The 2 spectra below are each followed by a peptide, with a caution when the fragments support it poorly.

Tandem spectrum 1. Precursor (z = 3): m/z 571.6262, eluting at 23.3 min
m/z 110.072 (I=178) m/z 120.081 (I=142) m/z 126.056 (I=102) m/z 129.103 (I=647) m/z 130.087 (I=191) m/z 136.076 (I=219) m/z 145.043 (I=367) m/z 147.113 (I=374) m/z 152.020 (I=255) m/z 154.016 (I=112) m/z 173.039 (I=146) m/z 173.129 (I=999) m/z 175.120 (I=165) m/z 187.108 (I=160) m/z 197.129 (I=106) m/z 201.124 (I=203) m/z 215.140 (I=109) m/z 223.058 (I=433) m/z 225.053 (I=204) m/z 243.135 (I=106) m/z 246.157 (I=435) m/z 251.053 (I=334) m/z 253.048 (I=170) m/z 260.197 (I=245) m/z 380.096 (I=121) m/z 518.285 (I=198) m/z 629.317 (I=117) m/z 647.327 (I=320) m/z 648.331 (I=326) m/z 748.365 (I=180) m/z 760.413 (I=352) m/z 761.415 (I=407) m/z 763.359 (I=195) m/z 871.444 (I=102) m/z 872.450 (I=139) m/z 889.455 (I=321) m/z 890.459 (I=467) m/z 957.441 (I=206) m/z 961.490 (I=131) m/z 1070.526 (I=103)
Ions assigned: 110.072: immonium H; 173.129: a2; 175.120: y1; 201.124: b2; 246.157: y2; 748.365: y14-NH3++; 763.359: y7; 957.441: y9; 1070.526: y10
Interpretation: SIQNSLLGHSSVEDAR 90%
Protein match: Interferon-stimulated gene 20 kDa protein (ISG20, Q96AZ6) | Order not shown by the fragments: S1-I2, Q3-L6, G8-H9, S10-D14

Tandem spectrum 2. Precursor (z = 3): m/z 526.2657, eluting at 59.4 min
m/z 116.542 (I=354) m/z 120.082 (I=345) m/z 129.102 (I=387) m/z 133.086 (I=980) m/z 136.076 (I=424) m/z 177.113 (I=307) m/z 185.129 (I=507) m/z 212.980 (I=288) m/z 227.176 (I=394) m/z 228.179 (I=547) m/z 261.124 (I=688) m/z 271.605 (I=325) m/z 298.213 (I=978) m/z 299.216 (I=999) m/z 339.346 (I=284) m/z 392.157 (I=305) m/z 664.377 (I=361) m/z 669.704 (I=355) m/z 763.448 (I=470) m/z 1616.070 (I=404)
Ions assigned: 129.102: y1-H2O; 261.124: y4++
Interpretation: KIAEKDEEIDQMK 55%

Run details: organism=Homo sapiens. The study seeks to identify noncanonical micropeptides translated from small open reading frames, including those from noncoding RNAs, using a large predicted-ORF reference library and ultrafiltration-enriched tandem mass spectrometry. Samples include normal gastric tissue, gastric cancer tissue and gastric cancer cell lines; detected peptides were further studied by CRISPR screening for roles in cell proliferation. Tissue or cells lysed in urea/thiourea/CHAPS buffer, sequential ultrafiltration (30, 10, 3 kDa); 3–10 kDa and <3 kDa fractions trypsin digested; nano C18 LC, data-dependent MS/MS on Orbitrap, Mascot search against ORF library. The digesting enzyme was trypsin. Instrument | Orbitrap Fusion Lumos.